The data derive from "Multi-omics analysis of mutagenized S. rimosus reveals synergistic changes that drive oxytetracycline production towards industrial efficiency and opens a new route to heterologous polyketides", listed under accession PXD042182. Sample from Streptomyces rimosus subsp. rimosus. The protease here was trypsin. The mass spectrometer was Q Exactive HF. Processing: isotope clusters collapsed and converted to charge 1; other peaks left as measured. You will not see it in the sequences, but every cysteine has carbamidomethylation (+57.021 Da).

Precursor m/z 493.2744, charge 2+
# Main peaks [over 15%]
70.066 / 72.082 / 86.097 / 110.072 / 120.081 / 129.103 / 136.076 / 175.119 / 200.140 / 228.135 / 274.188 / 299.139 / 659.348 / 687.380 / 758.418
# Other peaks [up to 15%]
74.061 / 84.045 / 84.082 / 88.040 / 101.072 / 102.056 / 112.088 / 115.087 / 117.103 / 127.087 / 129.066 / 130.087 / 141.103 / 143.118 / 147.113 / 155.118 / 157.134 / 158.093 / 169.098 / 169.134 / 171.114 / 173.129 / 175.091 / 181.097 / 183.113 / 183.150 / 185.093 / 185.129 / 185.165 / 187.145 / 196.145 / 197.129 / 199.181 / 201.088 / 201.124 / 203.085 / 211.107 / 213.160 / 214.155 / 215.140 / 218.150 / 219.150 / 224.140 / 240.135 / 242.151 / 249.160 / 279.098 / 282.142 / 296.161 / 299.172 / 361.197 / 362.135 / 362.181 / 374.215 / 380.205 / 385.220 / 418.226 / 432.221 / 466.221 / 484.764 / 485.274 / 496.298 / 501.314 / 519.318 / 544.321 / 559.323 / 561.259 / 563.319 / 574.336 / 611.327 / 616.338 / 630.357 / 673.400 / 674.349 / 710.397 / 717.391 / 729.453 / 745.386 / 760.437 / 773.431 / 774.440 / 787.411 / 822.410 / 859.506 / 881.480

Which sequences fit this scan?
NLAGAGLDVR
Certainty: secure, 98%

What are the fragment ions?
  72.082 Imm-V
  86.097 Imm-L/I
  88.040 Imm-D
  112.088 Imm-R-NH3
  158.093 y1-NH3
  175.119 y1
  200.140 a2
  211.107 b2-NH3
  228.135 b2
  242.151 int LAG
  274.188 y2
  282.142 b3-NH3
  299.172 b3
  484.764 p-NH3++
  485.274 y4-NH3
  559.323 y5
  630.357 y6
  687.380 y7
  758.418 y8